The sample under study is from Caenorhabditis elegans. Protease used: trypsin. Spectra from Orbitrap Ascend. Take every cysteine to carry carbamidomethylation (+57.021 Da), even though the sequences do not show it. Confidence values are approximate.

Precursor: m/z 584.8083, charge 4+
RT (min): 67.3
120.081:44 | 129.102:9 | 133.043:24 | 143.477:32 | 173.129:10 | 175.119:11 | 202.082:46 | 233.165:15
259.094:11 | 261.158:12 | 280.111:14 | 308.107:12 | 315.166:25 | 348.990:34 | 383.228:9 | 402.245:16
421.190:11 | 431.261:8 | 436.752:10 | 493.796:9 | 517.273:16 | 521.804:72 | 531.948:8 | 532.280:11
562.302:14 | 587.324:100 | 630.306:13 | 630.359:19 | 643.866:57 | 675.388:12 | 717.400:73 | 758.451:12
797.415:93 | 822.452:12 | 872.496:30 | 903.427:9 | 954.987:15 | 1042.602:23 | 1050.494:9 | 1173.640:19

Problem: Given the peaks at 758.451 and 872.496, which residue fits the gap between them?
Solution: The spacing of 114.045 matches asparagine (N), whose residue mass is 114.043.

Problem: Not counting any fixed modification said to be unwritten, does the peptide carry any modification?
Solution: Nope.

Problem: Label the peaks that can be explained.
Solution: 175.119: y1, 402.245: y3, 517.273: y4, 630.359: y5, 758.451: y6, 872.496: y7, 436.752: y7 2+, 1042.602: y9, 521.804: y9 2+, 1173.640: y10, 587.324: y10 2+, 643.866: y11 2+, 717.400: y12 2+, 797.415: y13 2+, 531.948: y13 3+, 954.987: y16 2+, 202.082: b2, 315.166: b3, 630.306: b6, 903.427: b8, 1050.494: b9, 233.165: internal FI-CO, 261.158: internal FI, 280.111: internal CF-CO, 308.107: internal CF, 421.190: internal ICF, 120.081: imm F, 133.043: imm C(cam), 532.280: y13 3+ 13C

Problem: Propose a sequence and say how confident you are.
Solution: SNILDSICFIMGINKLDNIR
Est. probability: 0.99

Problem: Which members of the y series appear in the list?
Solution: y1, y3, y4, y5, y6, y7, y9, y10, y11, y12, y13 and y16.

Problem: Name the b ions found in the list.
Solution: b2, b3, b6, b8 and b9.

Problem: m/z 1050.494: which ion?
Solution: The m/z 1050.494 peak is b9, meaning the first 9 residues (SNILDSICF), charge 1+.

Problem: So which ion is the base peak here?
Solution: The m/z 587.324 peak is y10 2+, meaning the last 10 residues (MGINKLDNIR), charge 2+.